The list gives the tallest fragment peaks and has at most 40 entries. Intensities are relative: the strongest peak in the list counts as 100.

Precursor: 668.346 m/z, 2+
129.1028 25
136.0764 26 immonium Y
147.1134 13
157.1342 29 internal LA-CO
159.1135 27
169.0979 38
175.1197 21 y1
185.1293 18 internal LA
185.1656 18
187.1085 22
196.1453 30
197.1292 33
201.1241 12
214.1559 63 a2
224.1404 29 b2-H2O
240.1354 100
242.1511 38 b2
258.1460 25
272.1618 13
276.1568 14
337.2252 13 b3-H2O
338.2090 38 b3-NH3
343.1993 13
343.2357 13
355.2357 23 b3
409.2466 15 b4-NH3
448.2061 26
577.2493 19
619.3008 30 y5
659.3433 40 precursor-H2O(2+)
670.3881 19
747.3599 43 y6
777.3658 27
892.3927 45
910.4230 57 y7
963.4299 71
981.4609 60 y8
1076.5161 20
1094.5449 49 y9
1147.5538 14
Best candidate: QLLAYQNQAMR, probability 99%
Modifications: none
Theoretical neutral mass: 1334.6765 Da
Intensity explained: 48%
Bonds covered: 6 of 10
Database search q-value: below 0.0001
Residues the ladder does not order: Q1-L2, N7-M10

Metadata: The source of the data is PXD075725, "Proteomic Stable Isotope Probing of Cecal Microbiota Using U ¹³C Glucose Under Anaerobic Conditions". Proteins extracted from anaerobic cultures, FASP trypsin digestion (30 kDa filters), desalted; 1 µg peptides on XSelect CSH C18 nanoLC, 90 min gradient, Orbitrap Fusion DDA, HCD MS2 at 30,000 resolution, 5 m/z isolation window. The sample: organism: mouse cecal microbiota; treatment: 100% U-13C glucose labelling; medium: deoxygenated M9 medium with 0.3 g/L sodium thioglycolate; setting: anaerobic incubation. The protease used was trypsin. Tandem mass spectra were obtained on Orbitrap Fusion Lumos by means of HCD fragmentation.